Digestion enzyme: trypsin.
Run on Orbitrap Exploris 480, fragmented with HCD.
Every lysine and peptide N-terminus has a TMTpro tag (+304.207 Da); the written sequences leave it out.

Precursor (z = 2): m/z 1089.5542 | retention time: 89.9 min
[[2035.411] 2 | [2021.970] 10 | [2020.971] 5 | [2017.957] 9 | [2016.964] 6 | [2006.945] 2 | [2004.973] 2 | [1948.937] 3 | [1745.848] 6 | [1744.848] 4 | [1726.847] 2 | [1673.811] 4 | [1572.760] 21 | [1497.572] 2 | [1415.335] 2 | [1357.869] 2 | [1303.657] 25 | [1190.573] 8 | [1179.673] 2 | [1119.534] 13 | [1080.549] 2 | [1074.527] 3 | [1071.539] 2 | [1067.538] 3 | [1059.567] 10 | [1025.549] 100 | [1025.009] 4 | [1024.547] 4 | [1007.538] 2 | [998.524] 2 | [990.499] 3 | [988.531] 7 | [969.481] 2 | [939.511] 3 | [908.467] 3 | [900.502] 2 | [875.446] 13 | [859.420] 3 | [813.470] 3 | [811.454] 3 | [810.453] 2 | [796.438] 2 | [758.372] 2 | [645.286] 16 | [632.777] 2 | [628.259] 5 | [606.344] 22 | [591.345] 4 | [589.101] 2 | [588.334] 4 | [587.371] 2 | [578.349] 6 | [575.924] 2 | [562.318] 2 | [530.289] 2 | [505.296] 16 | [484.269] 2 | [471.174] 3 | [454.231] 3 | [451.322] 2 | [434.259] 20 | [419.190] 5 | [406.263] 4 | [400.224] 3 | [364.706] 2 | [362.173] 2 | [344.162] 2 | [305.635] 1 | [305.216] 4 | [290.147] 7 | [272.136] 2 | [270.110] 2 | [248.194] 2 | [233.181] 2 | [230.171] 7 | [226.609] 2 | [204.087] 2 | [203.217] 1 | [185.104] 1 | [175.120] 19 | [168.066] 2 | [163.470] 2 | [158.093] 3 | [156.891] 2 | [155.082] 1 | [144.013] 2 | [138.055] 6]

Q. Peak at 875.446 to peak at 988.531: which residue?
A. Measured gap 113.085 versus residue mass 113.084: a match to leucine or isoleucine (L/I).

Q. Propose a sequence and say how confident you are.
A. EATPGDIAPYTIPEEDR
Estimated confidence: very high, 99%
Competing matches: none in contention

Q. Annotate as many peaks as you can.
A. 155.082 internal PG, 158.093 y1-NH3, 175.120 y1, 270.110 internal PGD, 272.136 y2-H2O, 290.147 y2, 305.216 cleaved tag, 344.162 internal PYT-H2O, 362.173 internal PYT, 406.263 a1, 419.190 y3, 434.259 b1, 454.231 internal PGDIA, 471.174 internal PEED, 505.296 b2, 578.349 a3, 588.334 b3-H2O, 606.344 b3, 628.259 y5-NH3, 645.286 y5, 758.372 y6, 859.420 y7, 875.446 b6, 988.531 b7, 1059.567 b8, 1080.549 p-H2O++, 1119.534 y9, 1190.573 y10, 1303.657 y11, 1572.760 y14, 1673.811 y15, 1726.847 y16-H2O, 1744.848 y16, 1745.848 y16 isotope